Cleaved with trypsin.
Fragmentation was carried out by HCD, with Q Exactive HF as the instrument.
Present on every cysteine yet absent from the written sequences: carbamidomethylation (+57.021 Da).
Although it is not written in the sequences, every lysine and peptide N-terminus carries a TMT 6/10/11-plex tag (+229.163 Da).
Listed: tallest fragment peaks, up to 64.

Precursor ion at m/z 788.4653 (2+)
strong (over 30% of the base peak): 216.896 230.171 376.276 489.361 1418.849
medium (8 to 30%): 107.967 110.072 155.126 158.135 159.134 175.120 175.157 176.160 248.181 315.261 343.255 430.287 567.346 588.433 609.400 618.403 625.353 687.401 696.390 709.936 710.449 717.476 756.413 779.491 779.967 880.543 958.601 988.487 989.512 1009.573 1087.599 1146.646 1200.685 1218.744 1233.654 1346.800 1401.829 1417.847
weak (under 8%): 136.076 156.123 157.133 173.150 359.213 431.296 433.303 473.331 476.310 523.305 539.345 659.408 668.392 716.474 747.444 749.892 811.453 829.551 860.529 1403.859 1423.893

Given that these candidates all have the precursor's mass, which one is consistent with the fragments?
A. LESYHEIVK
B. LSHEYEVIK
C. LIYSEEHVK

LSHEYEVIK, option B. b and y ions matched: 6 for A, 13 for B and 3 for C.

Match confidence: 99%
Peak identities: 376.276 -> y1; 489.361 -> y2; 588.433 -> y3; 717.476 -> y4; 880.543 -> y5; 1009.573 -> y6; 1146.646 -> y7; 1233.654 -> y8; 343.255 -> b1; 430.287 -> b2; 567.346 -> b3; 696.390 -> b4; 988.487 -> b6; 315.261 -> a1; 539.345 -> a3; 668.392 -> a4; 110.072 -> immonium H; 136.076 -> immonium Y; 230.171 -> whole tag